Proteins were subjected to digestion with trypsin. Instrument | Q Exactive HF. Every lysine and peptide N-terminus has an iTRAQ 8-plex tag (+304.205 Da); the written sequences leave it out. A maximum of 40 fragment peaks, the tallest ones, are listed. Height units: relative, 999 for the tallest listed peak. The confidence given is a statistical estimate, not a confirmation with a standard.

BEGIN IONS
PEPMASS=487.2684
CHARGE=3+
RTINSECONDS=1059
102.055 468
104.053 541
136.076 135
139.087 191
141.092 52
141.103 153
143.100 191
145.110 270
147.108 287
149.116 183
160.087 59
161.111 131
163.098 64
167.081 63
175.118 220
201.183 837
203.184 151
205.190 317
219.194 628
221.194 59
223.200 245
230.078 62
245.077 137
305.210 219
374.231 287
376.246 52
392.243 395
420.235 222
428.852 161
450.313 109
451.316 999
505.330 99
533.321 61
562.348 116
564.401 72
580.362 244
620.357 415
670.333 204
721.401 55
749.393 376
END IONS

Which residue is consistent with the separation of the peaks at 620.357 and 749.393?
The interval measures 129.036 and matches glutamate (E), residue mass 129.043.

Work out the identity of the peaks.
y1 +K: 451.316
y2 +E: 580.362
b1 +S: 392.243
b2 +L: 505.330
b3 +D: 620.357
b4 +E: 749.393
y2-H2O: 562.348
a4: 721.401
immonium E: 102.055
immonium M: 104.053
cleaved tag: 305.210

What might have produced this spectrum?
SLDEMEK - very high, 99%